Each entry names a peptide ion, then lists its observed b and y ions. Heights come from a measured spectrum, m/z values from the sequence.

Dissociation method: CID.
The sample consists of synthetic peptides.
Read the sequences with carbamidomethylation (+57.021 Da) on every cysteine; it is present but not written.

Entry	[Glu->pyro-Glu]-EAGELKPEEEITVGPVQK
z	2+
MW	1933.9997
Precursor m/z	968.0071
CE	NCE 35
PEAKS
369.1405,9 "b4"
471.2926,5 "y4"
482.2245,7 "b5"
483.2324,2 "b9(2+)"
528.3140,29 "y5"
547.7537,3 "b10(2+)"
550.3033,1 "y10(2+)"
610.3195,2 "b6"
627.3824,7 "y6"
654.8195,1 "b12(2+)"
663.3510,5 "y12(2+)"
707.3723,2 "b7"
727.3985,12 "y13(2+)"
728.4301,14 "y7"
732.8644,1 "b14(2+)"
781.3909,1 "b15(2+)"
783.9405,14 "y14(2+)"
836.4149,5 "b8"
841.5142,7 "y8"
876.9725,3 "y16(2+)"
894.9543,3 "b17(2+)"
912.4911,2 "y17(2+)"
1094.5000,4 "b10"
1099.5994,6 "y10"
1207.5841,6 "b11"
1228.6420,3 "y11"
1308.6318,6 "b12"
1325.6947,100 "y12"
1407.7002,14 "b13"
1453.7897,4 "y13"
1464.7217,4 "b14"
1660.8429,4 "b16"
1788.9014,2 "b17"
//

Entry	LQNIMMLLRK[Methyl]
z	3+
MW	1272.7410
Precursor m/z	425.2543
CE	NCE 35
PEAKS
242.1499,8 "b2"
403.2430,3 "y6(2+)"
459.7850,4 "y7(2+)"
516.8065,100 "y8(2+)"
580.8358,22 "y9(2+)"
//

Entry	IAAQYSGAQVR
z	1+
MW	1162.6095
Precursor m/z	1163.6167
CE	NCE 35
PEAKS
384.2242,13 "b4"
402.2459,8 "y3"
473.2831,15 "y4"
530.3045,64 "y5"
547.2875,26 "b5"
617.3365,51 "y6"
634.3195,21 "b6"
691.3409,25 "b7"
762.3781,72 "b8"
780.3999,56 "y7"
890.4366,95 "b9"
908.4584,42 "y8"
979.4955,78 "y9"
989.5051,100 "b10"
1050.5327,35 "y10"
//

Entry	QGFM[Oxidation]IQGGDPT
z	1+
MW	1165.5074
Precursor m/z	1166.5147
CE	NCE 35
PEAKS
574.2467,12 "y6"
593.2752,8 "b5"
687.3308,5 "y7"
721.3338,9 "b6"
778.3552,2 "b7"
834.3662,3 "y8"
835.3767,4 "b8"
950.4036,100 "b9"
1047.4564,18 "b10"
//